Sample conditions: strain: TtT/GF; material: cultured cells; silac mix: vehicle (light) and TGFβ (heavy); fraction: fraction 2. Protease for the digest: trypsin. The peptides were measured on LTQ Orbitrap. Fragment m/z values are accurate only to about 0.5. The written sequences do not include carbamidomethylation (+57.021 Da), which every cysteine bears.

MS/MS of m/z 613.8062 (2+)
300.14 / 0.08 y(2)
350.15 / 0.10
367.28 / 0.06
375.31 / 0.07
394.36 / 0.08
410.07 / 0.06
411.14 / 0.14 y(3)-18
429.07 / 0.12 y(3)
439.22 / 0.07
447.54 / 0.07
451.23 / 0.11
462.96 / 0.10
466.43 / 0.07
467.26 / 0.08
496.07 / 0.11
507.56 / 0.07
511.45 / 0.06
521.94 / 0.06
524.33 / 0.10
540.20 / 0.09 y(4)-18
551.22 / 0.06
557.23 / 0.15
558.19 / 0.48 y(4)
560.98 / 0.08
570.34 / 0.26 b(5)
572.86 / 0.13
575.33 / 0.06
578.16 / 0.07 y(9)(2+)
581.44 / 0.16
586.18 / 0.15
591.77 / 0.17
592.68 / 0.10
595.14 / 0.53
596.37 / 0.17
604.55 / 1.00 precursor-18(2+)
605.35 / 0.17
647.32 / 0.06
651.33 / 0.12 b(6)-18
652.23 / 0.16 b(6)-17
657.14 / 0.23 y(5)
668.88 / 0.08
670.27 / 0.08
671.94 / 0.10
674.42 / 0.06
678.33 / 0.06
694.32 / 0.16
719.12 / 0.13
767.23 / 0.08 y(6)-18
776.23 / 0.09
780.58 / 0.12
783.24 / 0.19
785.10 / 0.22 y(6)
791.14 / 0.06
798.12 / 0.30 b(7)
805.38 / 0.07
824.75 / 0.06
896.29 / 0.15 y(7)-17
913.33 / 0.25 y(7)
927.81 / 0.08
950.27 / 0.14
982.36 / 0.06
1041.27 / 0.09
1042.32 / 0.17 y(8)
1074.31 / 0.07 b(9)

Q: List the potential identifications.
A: ALEQQVEEM[Oxidation]K[Label:13C(6)]
Est. probability: 99%

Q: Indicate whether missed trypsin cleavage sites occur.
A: Zero.